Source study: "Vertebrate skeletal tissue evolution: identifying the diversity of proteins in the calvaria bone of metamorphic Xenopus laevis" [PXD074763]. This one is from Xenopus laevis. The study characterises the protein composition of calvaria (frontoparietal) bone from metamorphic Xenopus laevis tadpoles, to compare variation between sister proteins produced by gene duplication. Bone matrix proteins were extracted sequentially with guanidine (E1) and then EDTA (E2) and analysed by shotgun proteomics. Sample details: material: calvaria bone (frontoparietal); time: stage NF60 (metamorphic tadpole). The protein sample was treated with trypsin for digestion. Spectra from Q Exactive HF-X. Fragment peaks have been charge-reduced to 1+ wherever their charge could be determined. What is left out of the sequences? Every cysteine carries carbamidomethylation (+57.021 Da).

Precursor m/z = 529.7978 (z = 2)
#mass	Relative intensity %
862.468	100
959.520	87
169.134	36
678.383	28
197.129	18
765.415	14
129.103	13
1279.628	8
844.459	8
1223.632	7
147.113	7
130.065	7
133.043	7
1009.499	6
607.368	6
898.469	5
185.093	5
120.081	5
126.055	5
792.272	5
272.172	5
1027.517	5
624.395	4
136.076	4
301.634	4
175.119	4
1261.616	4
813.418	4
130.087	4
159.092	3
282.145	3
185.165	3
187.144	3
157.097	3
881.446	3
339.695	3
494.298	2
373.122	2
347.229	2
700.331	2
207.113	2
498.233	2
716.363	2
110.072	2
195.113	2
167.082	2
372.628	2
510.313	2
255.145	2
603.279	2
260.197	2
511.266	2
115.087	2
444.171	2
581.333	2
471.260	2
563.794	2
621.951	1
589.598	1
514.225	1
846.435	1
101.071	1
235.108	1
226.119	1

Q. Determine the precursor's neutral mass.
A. The value is 1057.581 Da, the product of (m/z − 1.00728) and 2.

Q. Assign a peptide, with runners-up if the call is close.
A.
- VPPSPSFSLK - firm

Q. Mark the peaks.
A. y1 147.113, y2 260.197, y3 347.229, y4 494.298, y5 581.333, y6 678.383, y6(2+) 339.695, y7 765.415, y8 862.468, y9 959.520, b2 197.129, y1-18 129.103, y1-17 130.087, y8-18 844.459, y9-18(2+) 471.260, a2 169.134, PS-28 internal 157.097, PS-18 internal 167.082, PS internal 185.093, PP internal 195.113, SF-28 internal 207.113, SF internal 235.108, PPS internal 282.145, PSPSFS internal 603.279, immonium F 120.081

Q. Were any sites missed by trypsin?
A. It has none.

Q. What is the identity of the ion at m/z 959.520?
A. m/z 959.520: y9, the last 9 residues (PPSPSFSLK), charge 1+.

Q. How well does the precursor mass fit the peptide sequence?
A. Calculated m/z: 529.7977; error: +0.2 ppm.